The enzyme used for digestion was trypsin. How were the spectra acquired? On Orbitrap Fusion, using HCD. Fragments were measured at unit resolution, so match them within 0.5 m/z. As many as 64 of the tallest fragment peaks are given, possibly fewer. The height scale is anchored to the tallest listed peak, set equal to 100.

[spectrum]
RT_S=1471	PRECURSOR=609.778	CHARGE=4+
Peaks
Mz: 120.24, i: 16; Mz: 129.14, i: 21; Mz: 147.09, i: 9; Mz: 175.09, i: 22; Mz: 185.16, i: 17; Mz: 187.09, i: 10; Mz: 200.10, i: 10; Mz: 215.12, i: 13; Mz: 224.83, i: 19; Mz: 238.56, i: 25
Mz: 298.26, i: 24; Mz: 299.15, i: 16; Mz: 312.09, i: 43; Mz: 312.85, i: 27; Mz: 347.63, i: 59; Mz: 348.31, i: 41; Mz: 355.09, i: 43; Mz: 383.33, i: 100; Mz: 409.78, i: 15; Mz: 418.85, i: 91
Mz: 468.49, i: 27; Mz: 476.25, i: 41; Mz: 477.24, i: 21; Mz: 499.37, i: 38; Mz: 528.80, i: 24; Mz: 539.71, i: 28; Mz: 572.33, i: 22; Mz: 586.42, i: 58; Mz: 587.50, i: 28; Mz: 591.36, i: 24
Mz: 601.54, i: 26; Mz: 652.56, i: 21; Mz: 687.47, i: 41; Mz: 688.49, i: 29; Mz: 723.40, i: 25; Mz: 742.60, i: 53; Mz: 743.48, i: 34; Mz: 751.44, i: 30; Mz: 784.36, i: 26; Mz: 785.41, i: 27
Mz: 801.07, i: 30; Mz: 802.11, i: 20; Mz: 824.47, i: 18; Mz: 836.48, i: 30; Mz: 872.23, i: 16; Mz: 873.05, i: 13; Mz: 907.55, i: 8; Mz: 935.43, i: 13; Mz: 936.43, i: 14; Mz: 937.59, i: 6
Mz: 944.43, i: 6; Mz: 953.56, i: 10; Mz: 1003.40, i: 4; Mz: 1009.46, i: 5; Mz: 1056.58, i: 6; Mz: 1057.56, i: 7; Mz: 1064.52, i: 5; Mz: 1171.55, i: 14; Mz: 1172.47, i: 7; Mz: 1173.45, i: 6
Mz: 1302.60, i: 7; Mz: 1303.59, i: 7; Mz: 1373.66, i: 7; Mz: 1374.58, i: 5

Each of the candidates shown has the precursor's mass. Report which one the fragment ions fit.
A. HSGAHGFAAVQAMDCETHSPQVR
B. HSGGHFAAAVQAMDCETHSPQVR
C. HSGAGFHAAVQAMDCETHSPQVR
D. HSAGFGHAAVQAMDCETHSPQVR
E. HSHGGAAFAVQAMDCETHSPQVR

B
Series b and y, matched ions: 27 for A, 31 for B, 28 for C, 27 for D and 28 for E.

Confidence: confident
Explained peaks: 175.09 y1; 499.37 y4; 586.42 y5; 723.40 y6; 824.47 y7; 953.56 y8; 1056.58 y9; 1171.55 y10; 1302.60 y11; 1373.66 y12; 687.47 y12^2; 751.44 y13^2; 801.07 y14^2; 872.23 y16^2; 476.25 b5; 238.56 b5^2; 312.09 b6^2; 347.63 b7^2; 383.33 b8^2; 418.85 b9^2; 935.43 b10; 468.49 b10^2; 742.60 b15^2; 572.33 b17^3; 936.43 y8-NH3; 836.48 b9 or y15^2; 907.55 y17^2 or a10; 120.24 immonium F; 587.50 y5 isotope; 937.59 y8-NH3 isotope; 1172.47 y10 isotope; 1374.58 y12 isotope